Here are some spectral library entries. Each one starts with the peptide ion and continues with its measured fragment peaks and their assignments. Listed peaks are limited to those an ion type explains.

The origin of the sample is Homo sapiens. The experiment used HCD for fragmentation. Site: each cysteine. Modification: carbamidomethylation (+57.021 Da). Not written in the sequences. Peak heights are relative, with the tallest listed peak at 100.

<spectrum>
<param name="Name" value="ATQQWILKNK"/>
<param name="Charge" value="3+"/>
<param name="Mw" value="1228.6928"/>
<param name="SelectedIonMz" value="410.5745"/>
<mz>86.097 101.072 129.103 130.087 145.097 147.113 155.082 159.092 173.092 243.146 244.130 261.156 358.172 372.229 386.892 389.251 401.251 456.772 465.284 485.309 502.335 520.801 529.309 541.313 579.833 615.421 801.501</mz>
<y>100 28 71 19 55 23 10 28 24 9 3 34 4 4 7 18 9 23 4 4 41 64 7 3 12 22 20</y>
<label>"Imm-L/I" "Imm-Q" "y1-H2O" "y1-NH3" "a2" "y1" "b2-H2O" "Imm-W" "b2" "y2-H2O" "y2-NH3" "y2" "int. TQQ" "y3-NH3" "y9+++" "y3" "y6++" "y7-NH3++" "y7++" "y4-NH3" "y4" "y8-NH3++" "y8++" "int. QWIL" "y9++" "y5" "y6"</label>
</spectrum>
Estimated confidence: confident

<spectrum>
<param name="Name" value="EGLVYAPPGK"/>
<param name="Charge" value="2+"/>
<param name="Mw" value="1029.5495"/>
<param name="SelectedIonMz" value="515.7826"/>
<mz>72.081 84.045 84.081 86.097 102.055 129.102 130.086 136.076 141.102 143.118 147.113 159.077 169.061 169.097 171.112 185.165 187.071 204.134 207.113 213.160 235.107 235.144 252.134 263.139 266.150 270.180 272.160 282.145 283.177 300.155 301.187 332.159 334.176 380.229 381.214 398.239 469.277 544.275 632.340 731.408</mz>
<y>53 4 2 52 7 3 2 13 2 3 4 2 5 4 2 8 26 4 2 2 2 4 1 3 1 1 6 7 2 21 16 1 1 7 12 100 23 3 30 12</y>
<label>"Imm-V" "Imm-E-H2O" "Imm-K-NH3" "Imm-L/I" "a1" "y1-H2O" "y1-NH3" "Imm-Y" "int. AP-CO" "int. GL-CO" "y1" "a2" "b2-H2O" "int. AP" "int. GL" "int. LV-CO" "b2" "y2" "int. YA-CO" "int. LV" "int. YA" "y5++" "int. PPG" "int. VY" "int. APP" "int. GLV" "a3" "b3-H2O" "y3-H2O" "b3" "y3" "int. YAP" "int. VYA" "y4-H2O" "b4-H2O" "y4" "y5" "b5-H2O" "y6" "y7"</label>
</spectrum>
Estimated confidence: confident

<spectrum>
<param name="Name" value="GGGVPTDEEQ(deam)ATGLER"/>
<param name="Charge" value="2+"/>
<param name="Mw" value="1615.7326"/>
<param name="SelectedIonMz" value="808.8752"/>
<mz>102.055 115.050 143.118 158.092 171.113 172.071 175.119 189.087 199.071 199.107 217.081 243.145 245.076 259.093 271.140 296.124 304.161 314.135 346.124 443.176 474.266 572.217 575.315 646.353 664.794 673.806 701.263 775.394 904.435 1033.472 1148.499 1249.552 1346.606</mz>
<y>9 4 3 3 28 32 39 3 3 22 3 89 3 3 20 5 5 18 3 4 14 6 17 24 8 61 3 16 21 25 41 28 100</y>
<label>"Imm-E" "b2" "int. GL-CO" "y1-NH3" "int. GL" "b3" "y1" "int. TD-CO" "int. TD-H2O" "int. PT" "int. TD" "a4" "int. DE" "int. EE" "b4" "int. PTD-H2O" "y2" "int. PTD" "int. TDE" "int. PTDE" "y4" "int. PTDEE" "y5" "y6" "y12-H2O++" "y12++" "int. PTDEEQ(deam)" "y7" "y8" "y9" "y10" "y11" "y12"</label>
</spectrum>
Estimated confidence: confident

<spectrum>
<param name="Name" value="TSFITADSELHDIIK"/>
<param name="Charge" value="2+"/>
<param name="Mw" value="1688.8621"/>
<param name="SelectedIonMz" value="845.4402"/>
<mz>110.072 120.081 129.103 130.087 147.113 161.093 171.077 189.088 199.181 207.114 215.140 227.177 233.166 235.109 253.094 260.198 261.161 288.121 318.146 336.157 344.198 348.196 362.209 366.180 373.282 421.246 431.230 449.241 479.263 488.309 532.278 550.291 570.801 603.316 621.327 625.370 668.860 677.867 736.349 738.452 742.395 742.897 751.404 794.918 836.435 954.533 1069.558 1122.582 1140.595 1202.584 1203.578 1223.631 1241.643 1317.600 1354.727 1430.696 1543.765</mz>
<y>5 67 9 6 13 5 4 13 5 2 5 3 21 5 3 12 8 2 97 54 4 2 6 5 5 13 5 15 5 13 7 7 3 4 15 20 2 11 2 13 2 3 9 4 4 24 38 4 50 2 2 7 100 7 18 5 4</y>
<label>"Imm-H" "Imm-F" "y1-H2O" "y1-NH3" "y1" "a2" "b2-H2O" "b2" "int. II-CO" "int. SF-CO" "int. IT" "int. II" "int. FI-CO" "int. SF" "int. HD" "y2" "int. FI" "int. TAD" "b3-H2O" "b3" "int. FIT-H2O" "int. SFI" "int. FIT" "int. LHD" "y3" "a4" "b4-H2O" "b4" "int. LHDI" "y4" "b5-H2O" "b5" "y10++" "b6-H2O" "b6" "y5" "y12-H2O++" "y12++" "b7" "y6" "y13-H2O++" "y13-H2O++ isotope" "y13++" "y14++" "p-H2O++" "y8" "y9" "y10-H2O" "y10" "b11" "b11 isotope" "y11-H2O" "y11" "b12" "y12" "b13" "b14"</label>
</spectrum>
Estimated confidence: confident

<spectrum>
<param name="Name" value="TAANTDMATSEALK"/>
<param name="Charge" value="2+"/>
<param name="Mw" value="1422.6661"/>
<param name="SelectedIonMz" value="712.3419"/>
<mz>129.102 130.086 143.082 145.097 147.113 155.082 158.093 173.092 186.087 198.087 199.071 216.098 217.082 226.119 244.129 260.197 269.125 287.135 288.119 313.115 331.125 331.234 358.173 389.168 402.162 419.160 441.209 442.193 459.223 460.276 547.309 581.775 582.271 648.357 688.263 719.394 850.434 965.462 1066.507 1163.535 1180.553 1234.565 1251.584</mz>
<y>19 6 6 82 19 4 5 100 20 8 5 13 6 8 25 12 6 4 8 5 5 23 12 7 6 5 5 8 5 11 22 5 8 38 6 43 32 43 33 7 20 8 14</y>
<label>"y1-H2O" "y1-NH3" "int. AA" "a2" "y1" "b2-H2O" "int. AN-CO" "b2" "int. AN" "int. NT-H2O" "int. TD-H2O" "int. NT" "int. TD" "b3-H2O" "b3" "y2" "int. ANT-H2O" "int. ANT" "int. SEA" "int. NTD-H2O" "int. NTD" "y3" "b4" "int. ATSE" "int. ANTD" "int. TDMA" "b5-H2O" "b5-NH3" "b5" "y4" "y5" "y11-H2O++" "y11-NH3++" "y6" "b7-NH3" "y7" "y8" "y9" "y10" "y11-NH3" "y11" "y12-NH3" "y12"</label>
</spectrum>
Estimated confidence: confident